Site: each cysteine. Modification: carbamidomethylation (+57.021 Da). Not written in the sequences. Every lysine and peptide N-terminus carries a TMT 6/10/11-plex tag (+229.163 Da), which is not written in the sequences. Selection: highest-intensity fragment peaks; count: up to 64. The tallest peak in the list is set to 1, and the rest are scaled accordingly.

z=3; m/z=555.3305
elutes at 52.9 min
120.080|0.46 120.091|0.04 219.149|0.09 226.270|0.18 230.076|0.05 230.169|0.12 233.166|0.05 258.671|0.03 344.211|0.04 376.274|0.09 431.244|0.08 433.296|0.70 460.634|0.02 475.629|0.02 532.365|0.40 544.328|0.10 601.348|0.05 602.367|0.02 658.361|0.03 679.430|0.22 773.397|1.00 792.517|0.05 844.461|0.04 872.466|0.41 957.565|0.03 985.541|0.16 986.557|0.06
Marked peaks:
| m/z | ion |
|---|---|
| 376.274 | y(1) |
| 433.296 | y(2) |
| 532.365 | y(3) |
| 679.430 | y(4) |
| 792.517 | y(5) |
| 344.211 | b(1) |
| 431.244 | b(2) |
| 544.328 | b(3) |
| 601.348 | b(4) |
| 773.397 | b(6) |
| 872.466 | b(7) |
| 985.541 | b(8) |
| 230.076 | int GGD |
| 120.080 | imm(F) |
| 230.169 | whole tag |
Proposed peptides:
1. NSLGGDVLFVGK 99%
Precursor mass error: -0.8 ppm; Bond coverage: 10 of 11; From protein: 5'-3' exoribonuclease 2 (XRN2, Q9H0D6); Position in protein: 677-688; Stretches of unproven order: G5-D6

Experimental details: Organism of origin: Homo sapiens. Experimental condition: strain: SaOS-2; material: osteosarcoma cells; tmt mix: MST4 overexpression and empty vector control, three replicates each. The protein sample was treated with trypsin for digestion. The spectra come from Orbitrap Fusion, and fragmentation was by HCD.